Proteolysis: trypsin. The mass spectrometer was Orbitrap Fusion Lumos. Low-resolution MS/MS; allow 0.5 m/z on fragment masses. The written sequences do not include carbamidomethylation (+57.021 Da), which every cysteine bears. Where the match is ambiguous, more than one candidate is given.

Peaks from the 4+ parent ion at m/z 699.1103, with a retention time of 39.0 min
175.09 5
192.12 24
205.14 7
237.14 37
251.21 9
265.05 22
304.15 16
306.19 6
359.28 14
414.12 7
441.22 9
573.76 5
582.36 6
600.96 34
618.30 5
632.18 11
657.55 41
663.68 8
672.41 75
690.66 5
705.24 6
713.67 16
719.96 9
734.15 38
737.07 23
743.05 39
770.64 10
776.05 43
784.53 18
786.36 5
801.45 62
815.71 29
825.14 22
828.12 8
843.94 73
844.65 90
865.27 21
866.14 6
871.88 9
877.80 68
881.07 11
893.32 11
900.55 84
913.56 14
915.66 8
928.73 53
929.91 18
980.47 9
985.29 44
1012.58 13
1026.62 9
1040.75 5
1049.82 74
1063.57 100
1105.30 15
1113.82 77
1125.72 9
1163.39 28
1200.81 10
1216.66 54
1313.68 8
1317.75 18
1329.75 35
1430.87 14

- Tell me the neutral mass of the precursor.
  Evaluating 4 × (m/z − 1.00728) gives 2792.412 Da.

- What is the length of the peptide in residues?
  The peptide is 24 residues long.

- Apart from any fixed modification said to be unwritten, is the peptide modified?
  None to report.

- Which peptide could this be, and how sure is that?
  1) YTGFVQEIASRIDIHYVEPTDALR, near certain, 99%

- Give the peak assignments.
  175.09 y1
237.14 a2
265.05 b2
304.15 b3-H2O
359.28 y3
441.22 a4
600.96 y10++
632.18 b16+++
672.41 y6
743.05 y19+++
776.05 y20+++
801.45 y7
825.14 y21+++
843.94 y22+++
877.80 y23+++
893.32 y15++
900.55 y8
928.73 y16++
985.29 y17++
1040.75 y18-H2O++
1049.82 y18++
1063.57 y9
1113.82 y19++
1163.39 y20++
1200.81 y10
1313.68 y11